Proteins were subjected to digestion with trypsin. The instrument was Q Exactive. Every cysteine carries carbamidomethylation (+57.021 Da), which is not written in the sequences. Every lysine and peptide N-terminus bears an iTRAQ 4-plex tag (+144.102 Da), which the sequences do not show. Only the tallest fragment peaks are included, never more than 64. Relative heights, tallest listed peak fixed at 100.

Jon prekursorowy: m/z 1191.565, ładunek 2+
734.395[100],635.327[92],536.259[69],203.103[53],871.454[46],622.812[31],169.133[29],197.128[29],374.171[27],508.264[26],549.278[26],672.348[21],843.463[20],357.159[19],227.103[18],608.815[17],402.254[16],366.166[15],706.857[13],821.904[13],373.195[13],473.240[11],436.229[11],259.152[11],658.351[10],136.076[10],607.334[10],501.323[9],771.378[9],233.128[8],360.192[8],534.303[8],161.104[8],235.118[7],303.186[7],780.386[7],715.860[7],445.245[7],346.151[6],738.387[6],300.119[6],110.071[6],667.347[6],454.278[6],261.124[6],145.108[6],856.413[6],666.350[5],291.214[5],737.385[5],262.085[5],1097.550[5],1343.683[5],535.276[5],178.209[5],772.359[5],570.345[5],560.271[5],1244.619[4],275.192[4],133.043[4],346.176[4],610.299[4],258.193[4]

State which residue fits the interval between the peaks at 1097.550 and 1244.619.
Peak-to-peak difference 147.069; matches phenylalanine (F), residue mass 147.068.

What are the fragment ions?
y2 +PS = 203.103; y3 +Y = 366.166; b1 +N = 259.152; b2 +N = 373.195; b3 +Y = 536.259; b4 +V = 635.327; b5 +V = 734.395; b6 +H = 871.454; b8 +PE = 1097.550; b9 +F = 1244.619; b9^2+ = 622.812; b10 +V = 1343.683; b10^2+ = 672.348; b11^2+ +S = 715.860; b12^2+ +E = 780.386; b11-18^2+ = 706.857; b12-18^2+ = 771.378; b13-18^2+ = 821.904; a3 = 508.264; a4 = 607.334; a6 = 843.463; int. PV-28 = 169.133; int. PV = 197.128; int. PE = 227.103; int. YP-28 = 233.128; int. HP = 235.118; int. YP = 261.124; int. TC = 262.085; int. CPV = 357.159; int. PVY = 360.192; int. PEF = 374.171; int. PEFV = 473.240; int. PEFVS = 560.271; immonium H = 110.071; immonium C(cam) = 133.043; immonium Y = 136.076; tag ion = 145.108

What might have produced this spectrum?
1. NNYVVHPEFVSETCPVYPS (prob. 0.99)

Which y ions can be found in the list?
y2 and y3.